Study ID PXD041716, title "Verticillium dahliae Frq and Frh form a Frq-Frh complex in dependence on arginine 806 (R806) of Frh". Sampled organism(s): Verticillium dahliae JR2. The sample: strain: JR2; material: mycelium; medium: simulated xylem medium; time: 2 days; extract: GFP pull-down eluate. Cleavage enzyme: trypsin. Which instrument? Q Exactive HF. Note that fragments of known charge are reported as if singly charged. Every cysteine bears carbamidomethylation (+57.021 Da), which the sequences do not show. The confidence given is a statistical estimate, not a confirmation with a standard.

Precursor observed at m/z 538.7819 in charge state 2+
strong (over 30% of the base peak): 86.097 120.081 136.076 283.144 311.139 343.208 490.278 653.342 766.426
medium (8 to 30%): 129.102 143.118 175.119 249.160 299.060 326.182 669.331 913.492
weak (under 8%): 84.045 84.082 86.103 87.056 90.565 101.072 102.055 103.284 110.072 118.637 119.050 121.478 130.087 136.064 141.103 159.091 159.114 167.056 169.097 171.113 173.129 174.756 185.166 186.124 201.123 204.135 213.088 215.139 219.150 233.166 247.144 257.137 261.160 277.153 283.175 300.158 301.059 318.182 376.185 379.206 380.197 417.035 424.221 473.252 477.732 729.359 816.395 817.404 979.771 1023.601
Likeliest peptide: YFLYFPAR
Posterior probability: 99%
Alternative assignments: nothing close
Monoisotopic mass: 1075.5491 Da; Intensity explained: 81%; Bonds covered: 6 of 7; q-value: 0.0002; Source protein: Uncharacterized protein (VDGE_20129, A0A366PZV5); Location: 93-100
Peak assignments:
86.097	imm(L/I)
120.081	imm(F)
136.076	imm(Y)
141.103	internal PA-CO
169.097	internal PA
175.119	y1
233.166	internal FL-CO
249.160	internal LY-CO
261.160	internal FL
277.153	internal LY
283.144	a2
311.139	b2
326.182	y3-NH3
343.208	y3
424.221	b3
473.252	y4-NH3
490.278	y4
653.342	y5
766.426	y6
913.492	y7